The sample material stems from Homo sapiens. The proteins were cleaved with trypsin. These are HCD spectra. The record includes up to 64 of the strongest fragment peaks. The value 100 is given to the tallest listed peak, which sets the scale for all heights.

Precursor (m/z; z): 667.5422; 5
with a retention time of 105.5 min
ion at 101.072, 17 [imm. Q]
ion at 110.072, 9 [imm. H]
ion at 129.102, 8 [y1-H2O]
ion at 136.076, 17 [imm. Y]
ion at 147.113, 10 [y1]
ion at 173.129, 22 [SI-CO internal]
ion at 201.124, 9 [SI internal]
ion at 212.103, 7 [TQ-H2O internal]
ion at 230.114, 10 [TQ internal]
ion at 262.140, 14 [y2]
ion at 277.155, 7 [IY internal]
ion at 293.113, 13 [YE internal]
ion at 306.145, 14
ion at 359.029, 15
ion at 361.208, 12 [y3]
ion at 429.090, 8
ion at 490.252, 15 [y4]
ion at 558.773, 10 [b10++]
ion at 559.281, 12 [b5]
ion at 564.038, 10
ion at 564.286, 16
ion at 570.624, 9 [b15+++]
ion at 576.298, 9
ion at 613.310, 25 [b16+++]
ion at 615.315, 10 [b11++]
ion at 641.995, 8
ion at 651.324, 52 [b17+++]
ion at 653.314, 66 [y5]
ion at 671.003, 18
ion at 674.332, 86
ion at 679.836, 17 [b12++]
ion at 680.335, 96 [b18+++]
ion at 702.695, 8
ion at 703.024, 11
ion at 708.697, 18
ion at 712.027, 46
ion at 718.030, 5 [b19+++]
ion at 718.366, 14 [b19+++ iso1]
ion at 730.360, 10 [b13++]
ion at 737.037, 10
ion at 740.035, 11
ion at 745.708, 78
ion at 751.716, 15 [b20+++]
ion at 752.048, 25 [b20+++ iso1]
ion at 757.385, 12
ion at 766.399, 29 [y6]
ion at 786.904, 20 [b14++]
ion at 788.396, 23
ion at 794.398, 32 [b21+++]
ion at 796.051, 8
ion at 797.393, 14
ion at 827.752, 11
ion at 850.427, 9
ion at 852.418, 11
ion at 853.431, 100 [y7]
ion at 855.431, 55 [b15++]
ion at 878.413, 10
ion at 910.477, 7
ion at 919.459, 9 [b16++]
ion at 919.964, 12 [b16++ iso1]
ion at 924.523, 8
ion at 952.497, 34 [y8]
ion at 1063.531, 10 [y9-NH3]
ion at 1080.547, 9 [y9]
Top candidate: RATTEDRNTALETLHQNSITQVSIYEVDK via the M+1 peak
Chance of being right: 90%
Other contenders: none close
Modified residues: none
Formula: C140H230N42O52
Monoisotopic mass: 3331.6644 Da
Explained intensity: 64%
Bonds covered: 20 of 28
Protein's organism: Homo sapiens